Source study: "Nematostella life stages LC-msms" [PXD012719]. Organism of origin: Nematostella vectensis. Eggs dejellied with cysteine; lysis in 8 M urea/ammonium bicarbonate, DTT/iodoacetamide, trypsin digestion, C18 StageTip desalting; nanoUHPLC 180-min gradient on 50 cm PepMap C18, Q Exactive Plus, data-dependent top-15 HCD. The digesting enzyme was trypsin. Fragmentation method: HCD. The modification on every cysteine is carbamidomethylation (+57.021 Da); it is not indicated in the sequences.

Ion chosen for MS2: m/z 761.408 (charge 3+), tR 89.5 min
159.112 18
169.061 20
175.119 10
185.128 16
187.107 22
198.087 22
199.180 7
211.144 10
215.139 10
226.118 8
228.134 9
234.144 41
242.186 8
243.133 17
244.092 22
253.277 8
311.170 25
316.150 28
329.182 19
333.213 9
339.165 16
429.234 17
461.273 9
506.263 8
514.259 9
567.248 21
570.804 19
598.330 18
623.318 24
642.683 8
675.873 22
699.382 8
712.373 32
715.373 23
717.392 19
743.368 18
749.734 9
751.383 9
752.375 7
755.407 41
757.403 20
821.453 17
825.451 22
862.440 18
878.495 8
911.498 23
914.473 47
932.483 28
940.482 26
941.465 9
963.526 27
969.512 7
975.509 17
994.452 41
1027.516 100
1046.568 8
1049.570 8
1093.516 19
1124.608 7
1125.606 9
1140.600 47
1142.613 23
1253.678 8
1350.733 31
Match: EGGLGNLKYPLLSDINHQVSK
Confidence: very strong, 99%
PTMs: none
Backbone bonds with an ion: 15 of 20
Neutral mass: 2281.202 Da
Peaks accounted for: 159.112 is int VS-CO, 169.061 is b2-H2O+, 187.107 is int VS, 211.144 is int PL, 228.134 is int NL, 234.144 is y2+, 242.186 is int LK, 244.092 is b3+, 316.150 is int LSD, 333.213 is y3+, 339.165 is b4-H2O+, 429.234 is int LLSD, 461.273 is y4+, 506.263 is b10-H2O++, 514.259 is y9++, 570.804 is y10++, 598.330 is y5+, 623.318 is b7-H2O+, 675.873 is y12++, 712.373 is y6+, 755.407 is parent-H2O+++, 757.403 is y13++, 821.453 is y14++, 825.451 is y7+, 914.473 is b9-H2O+, 932.483 is b9+, 940.482 is y8+, 963.526 is y17++, 975.509 is b18++, 1027.516 is y9+, 1124.608 is b11-H2O+, 1125.606 is b11-H2O+ isotope, 1140.600 is y10+, 1142.613 is b11+, 1253.678 is y11+, 1350.733 is y12+